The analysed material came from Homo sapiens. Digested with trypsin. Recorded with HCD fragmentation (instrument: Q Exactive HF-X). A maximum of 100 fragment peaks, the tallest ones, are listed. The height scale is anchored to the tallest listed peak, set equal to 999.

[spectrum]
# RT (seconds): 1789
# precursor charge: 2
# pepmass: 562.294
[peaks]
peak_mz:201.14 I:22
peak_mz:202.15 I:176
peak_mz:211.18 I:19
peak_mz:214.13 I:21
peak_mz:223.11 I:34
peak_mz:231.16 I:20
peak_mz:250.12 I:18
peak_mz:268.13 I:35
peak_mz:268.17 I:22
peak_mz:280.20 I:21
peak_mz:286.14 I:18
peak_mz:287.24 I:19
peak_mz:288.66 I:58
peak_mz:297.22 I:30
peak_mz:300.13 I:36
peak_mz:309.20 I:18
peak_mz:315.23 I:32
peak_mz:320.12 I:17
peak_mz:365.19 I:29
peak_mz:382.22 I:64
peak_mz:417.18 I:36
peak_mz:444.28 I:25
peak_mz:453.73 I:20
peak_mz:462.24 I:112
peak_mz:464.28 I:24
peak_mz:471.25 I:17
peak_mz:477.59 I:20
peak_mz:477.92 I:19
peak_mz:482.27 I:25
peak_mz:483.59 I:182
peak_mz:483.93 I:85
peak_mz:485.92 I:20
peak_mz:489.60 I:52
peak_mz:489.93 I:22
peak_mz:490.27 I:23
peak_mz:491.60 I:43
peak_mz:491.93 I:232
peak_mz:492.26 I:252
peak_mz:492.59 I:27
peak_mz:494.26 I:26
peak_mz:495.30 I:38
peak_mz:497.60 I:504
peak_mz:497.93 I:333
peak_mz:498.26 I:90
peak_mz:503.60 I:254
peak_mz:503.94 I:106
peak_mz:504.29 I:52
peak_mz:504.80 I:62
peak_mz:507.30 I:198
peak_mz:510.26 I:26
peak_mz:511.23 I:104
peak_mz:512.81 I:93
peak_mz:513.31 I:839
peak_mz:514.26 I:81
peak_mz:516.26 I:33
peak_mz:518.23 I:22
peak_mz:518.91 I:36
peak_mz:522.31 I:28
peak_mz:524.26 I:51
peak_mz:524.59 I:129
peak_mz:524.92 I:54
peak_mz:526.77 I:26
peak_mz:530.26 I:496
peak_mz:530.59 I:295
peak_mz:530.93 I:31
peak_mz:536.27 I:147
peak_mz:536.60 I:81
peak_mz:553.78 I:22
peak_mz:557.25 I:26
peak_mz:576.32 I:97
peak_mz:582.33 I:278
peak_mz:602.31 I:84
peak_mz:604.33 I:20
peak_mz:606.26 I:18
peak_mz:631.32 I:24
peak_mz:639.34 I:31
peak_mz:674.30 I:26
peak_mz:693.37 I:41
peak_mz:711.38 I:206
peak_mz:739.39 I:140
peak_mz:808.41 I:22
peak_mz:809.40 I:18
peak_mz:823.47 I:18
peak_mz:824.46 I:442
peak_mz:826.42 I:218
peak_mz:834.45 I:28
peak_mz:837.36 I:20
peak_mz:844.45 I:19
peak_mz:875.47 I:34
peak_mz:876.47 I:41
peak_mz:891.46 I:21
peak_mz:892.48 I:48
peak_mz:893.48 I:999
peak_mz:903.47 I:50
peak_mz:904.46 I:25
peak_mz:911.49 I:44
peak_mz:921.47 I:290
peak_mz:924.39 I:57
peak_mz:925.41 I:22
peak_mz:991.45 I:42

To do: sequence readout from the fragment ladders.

For precursor m/z 562.294 and charge 2+: neutral mass 1122.573 Da.

Reading from the C-terminal end, the y series starts at water plus a proton (19.018):
y? 268.17: +249.15 = a gap (residues unknown)
y? 382.22: +114.05 = N
y? 495.30: +113.08 = L/I
y? 582.33: +87.03 = S
y? 711.38: +129.05 = E
y? 824.46: +113.08 = L/I
y? 991.45: +166.99 = S(+79.97)
Mass difference, last y ion to MH+: 132.13 = K(+4.03)

Together the steps give K[Label:2H(4)]S[Phospho]LESLN<gap 249.15>, with each open stretch written as its mass. Leu and Ile weigh the same, so both are written L.

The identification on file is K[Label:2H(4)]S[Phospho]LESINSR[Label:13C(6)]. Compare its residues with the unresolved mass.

SR[Label:13C(6)] weighs 249.153, for the gap of 249.15.
The whole peptide comes to 1122.568 Da, against 1122.573 measured.

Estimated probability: 0.99
Peak identities:
202.15 b2-H3PO4
268.17 y2
300.13 b2
315.23 b3-H3PO4
365.19 y3-NH3
382.22 y3
444.28 b4-H3PO4
495.30 y4
513.31 precursor-H3PO4^2
553.78 precursor-NH3^2
582.33 y5
693.37 y6-H2O
711.38 y6
824.46 y7
893.48 y8-H3PO4
991.45 y8